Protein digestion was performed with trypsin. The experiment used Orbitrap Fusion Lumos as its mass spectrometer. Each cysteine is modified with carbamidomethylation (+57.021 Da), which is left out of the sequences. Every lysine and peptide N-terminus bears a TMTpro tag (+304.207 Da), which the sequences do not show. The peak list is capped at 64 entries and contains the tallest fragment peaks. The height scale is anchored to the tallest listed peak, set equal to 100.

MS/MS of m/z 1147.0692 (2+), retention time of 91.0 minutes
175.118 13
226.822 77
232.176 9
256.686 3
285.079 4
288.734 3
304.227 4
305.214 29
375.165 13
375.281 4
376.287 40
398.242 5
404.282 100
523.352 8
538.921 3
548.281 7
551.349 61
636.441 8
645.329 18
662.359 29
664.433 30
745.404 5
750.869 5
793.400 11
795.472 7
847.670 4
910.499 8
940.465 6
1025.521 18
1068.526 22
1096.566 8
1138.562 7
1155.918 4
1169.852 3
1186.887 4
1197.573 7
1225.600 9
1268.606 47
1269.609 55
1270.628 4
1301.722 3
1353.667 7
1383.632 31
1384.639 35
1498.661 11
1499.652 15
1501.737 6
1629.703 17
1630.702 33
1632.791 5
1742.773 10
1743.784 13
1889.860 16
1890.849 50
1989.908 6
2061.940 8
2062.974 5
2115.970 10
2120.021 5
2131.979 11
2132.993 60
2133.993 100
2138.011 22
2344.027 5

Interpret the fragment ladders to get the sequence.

From precursor m/z 1147.0692 and charge 2+, the neutral mass comes to 2292.124 Da.

From the C-terminus, the y series, with water plus one proton (19.018) as its origin:
y1 175.118: +156.100 = R
y? 662.359: +487.241 = an unresolved gap
y? 793.400: +131.041 = M
y? 940.465: +147.065 = F
y? 1068.526: +128.061 = Q
y? 1197.573: +129.047 = E
y? 1268.606: +71.033 = A
y? 1383.632: +115.026 = D
y? 1498.661: +115.029 = D
y? 1629.703: +131.042 = M
y? 1742.773: +113.070 = L/I
y? 1889.860: +147.087 = F
Intact peptide (MH+) less the final y ion: 403.27 = V with the terminal +304.21

b ions: N-terminus first, starting mass one proton (1.007):
b1 404.282: +403.275 = V with the terminal +304.21
b2 551.349: +147.067 = F
b3 664.433: +113.084 = L/I
b4 795.472: +131.039 = M
b5 910.499: +115.027 = D
b6 1025.521: +115.022 = D
b7 1096.566: +71.045 = A
b8 1225.600: +129.034 = E
b9 1353.667: +128.067 = Q

Partial sequence: VFLMDDAEQFM<487.241>R. Leu and Ile weigh the same, so both are written L.

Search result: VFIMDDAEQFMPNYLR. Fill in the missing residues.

Gap 487.241 -> PNYL (487.243)
Peptide mass: 2292.124 Da (calculated).

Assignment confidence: 99%
Annotation:
175.118	y1
662.359	y5
793.400	y6
940.465	y7
1068.526	y8
1197.573	y9
1268.606	y10
1383.632	y11
1498.661	y12
1629.703	y13
1742.773	y14
1889.860	y15
404.282	b1
551.349	b2
664.433	b3
795.472	b4
910.499	b5
1025.521	b6
1096.566	b7
1225.600	b8
1353.667	b9
548.281	y4-NH3
645.329	y5-NH3
376.287	a1
523.352	a2
636.441	a3
1138.562	parent-NH3^2+
375.165	PNY internal
305.214	cleaved tag
1269.609	y10 isotope
1384.639	y11 isotope
1499.652	y12 isotope
1630.702	y13 isotope
1743.784	y14 isotope